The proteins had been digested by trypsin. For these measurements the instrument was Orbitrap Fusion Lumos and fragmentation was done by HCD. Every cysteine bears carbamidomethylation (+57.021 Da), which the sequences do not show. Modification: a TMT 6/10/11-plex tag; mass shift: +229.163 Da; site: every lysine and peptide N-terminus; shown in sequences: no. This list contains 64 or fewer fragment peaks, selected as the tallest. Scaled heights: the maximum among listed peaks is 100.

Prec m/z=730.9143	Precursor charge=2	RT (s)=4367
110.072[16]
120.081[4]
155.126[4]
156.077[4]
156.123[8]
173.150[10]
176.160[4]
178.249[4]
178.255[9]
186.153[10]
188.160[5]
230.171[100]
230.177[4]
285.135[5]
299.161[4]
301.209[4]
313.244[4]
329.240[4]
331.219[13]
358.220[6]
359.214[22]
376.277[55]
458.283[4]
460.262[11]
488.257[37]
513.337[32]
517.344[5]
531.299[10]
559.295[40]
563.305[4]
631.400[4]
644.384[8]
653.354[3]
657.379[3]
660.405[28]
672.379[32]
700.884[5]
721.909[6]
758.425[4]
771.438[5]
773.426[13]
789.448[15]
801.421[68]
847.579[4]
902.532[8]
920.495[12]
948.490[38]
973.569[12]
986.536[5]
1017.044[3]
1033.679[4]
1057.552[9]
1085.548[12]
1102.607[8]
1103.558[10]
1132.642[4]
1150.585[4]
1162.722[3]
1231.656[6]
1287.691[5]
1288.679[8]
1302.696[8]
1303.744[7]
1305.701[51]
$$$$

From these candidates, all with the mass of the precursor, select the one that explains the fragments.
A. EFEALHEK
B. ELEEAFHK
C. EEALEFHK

Pick C, EEALEFHK. Compare the matched b and y ions: 4 for A, 8 for B and 14 for C.

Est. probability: 0.99
Fragment assignments: 376.277 [y1], 513.337 [y2], 660.405 [y3], 789.448 [y4], 902.532 [y5], 973.569 [y6], 1102.607 [y7], 359.214 [b1], 488.257 [b2], 559.295 [b3], 672.379 [b4], 801.421 [b5], 948.490 [b6], 1085.548 [b7], 771.438 [y4-18], 331.219 [a1], 460.262 [a2], 531.299 [a3], 644.384 [a4], 773.426 [a5], 920.495 [a6], 1057.552 [a7], 721.909 [p-18(2+)], 285.135 [internal-FH], 110.072 [Imm-H], 120.081 [Imm-F], 230.171 [intact tag]